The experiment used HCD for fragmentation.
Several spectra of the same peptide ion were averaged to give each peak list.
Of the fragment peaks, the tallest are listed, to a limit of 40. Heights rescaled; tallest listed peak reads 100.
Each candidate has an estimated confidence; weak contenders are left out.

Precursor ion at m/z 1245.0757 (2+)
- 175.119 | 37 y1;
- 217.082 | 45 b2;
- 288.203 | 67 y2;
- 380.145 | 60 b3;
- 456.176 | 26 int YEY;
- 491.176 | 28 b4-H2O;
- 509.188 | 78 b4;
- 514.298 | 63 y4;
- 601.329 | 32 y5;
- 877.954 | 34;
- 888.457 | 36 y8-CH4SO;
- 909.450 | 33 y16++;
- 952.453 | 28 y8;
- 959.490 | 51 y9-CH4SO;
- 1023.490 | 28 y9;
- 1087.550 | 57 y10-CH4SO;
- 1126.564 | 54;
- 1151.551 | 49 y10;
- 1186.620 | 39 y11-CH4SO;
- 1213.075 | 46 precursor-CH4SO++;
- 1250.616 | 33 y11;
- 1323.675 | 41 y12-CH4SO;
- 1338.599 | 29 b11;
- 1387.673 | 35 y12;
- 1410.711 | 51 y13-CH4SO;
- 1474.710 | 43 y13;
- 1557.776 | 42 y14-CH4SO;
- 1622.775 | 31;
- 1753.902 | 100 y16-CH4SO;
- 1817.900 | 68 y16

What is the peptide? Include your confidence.
1) SEYEYPVFSHVQAGM[Oxidation]FSPELR	secure

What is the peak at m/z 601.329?
The ion y5 gives the peak at m/z 601.329; it corresponds to the last 5 residues (SPELR), charge 1+.

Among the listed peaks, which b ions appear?
b2, b3, b4 and b11.

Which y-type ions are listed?
y1, y2, y4, y5, y8, y9, y10, y11, y12, y13 and y16.